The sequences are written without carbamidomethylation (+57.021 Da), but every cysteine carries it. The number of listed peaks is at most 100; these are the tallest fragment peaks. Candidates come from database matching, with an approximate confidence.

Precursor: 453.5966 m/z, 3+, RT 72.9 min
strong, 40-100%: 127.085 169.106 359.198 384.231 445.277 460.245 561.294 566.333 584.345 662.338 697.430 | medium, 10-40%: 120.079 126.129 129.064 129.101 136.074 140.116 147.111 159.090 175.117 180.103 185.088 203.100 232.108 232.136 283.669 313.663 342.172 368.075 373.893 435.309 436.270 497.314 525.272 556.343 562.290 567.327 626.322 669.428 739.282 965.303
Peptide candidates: {"RINLSLTTTPSR": "confident"}
Modifications: none
Chemical formula: C57H103N19O19
Theoretical neutral mass: 1357.7678 Da
Error: +0.2 ppm
Intensity explained: 55%
Bond coverage: 8 of 11
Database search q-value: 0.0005
Precursor neutral mass: 1357.768 Da
Stretches of unproven order: R1-N3, P10-S11
Explained peaks: 175.117 y1, 359.198 y3, 180.103 y3(2+), 460.245 y4, 561.294 y5, 662.338 y6, 384.231 b3, 497.314 b4, 584.345 b5, 697.430 b6, 342.172 y3-17, 127.085 b2-17(2+), 566.333 b5-18, 283.669 b5-18(2+), 185.088 internal PS, 203.100 internal TT

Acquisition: The sample: organism: Nicotiana benthamiana. The proteins were cleaved with trypsin. Instrument: Orbitrap Exploris 480 (fragmentation by HCD).